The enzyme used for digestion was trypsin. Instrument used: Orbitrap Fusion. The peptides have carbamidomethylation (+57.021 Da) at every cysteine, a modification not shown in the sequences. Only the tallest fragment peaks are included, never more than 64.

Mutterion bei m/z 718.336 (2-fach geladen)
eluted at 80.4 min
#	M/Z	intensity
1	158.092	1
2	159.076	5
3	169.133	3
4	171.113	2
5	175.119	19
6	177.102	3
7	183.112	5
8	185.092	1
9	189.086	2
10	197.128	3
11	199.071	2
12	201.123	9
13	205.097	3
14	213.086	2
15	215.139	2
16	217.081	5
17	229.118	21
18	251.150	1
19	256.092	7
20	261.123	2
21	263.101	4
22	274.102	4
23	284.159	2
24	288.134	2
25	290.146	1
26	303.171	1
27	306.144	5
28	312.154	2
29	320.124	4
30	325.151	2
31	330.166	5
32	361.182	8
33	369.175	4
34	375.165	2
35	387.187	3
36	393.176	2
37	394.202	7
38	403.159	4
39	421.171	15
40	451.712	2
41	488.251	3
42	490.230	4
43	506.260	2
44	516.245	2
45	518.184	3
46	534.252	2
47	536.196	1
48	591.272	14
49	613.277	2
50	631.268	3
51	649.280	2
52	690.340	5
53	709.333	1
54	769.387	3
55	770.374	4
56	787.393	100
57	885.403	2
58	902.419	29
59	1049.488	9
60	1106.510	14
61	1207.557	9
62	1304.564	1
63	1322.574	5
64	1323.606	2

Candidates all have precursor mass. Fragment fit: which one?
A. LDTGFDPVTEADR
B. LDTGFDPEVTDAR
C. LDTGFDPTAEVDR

Answer A: LDTGFDPVTEADR.

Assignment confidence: 99%
Labelled peaks: 158.09: y1-NH3, 159.08: int. TG, 169.13: int. PV-CO, 175.12: y1, 177.10: int. GF-CO, 185.09: int. DP-CO, 189.09: int. DT-CO, 197.13: int. PV, 199.07: int. DT-H2O, 201.12: a2, 205.10: int. GF, 213.09: int. DP, 217.08: int. DT, 229.12: b2, 256.09: int. DTG-H2O, 263.10: int. FD, 274.10: int. DTG, 288.13: int. TGF-H2O, 290.15: y2, 306.14: int. TGF, 312.15: b3-H2O, 320.12: int. GFD, 330.17: b3, 361.18: y3, 369.18: b4-H2O, 387.19: b4, 394.20: y7++, 421.17: int. DTGF, 451.71: y8++, 490.23: y4, 506.26: a5, 516.25: b5-H2O, 534.25: b5, 591.27: y5, 613.28: int. PVTEAD, 631.27: b6-H2O, 649.28: b6, 690.34: y6, 709.33: parent-H2O++, 769.39: y7-H2O, 770.37: y7-NH3, 787.39: y7, 902.42: y8, 1049.49: y9, 1106.51: y10, 1207.56: y11, 1304.56: y12-H2O, 1322.57: y12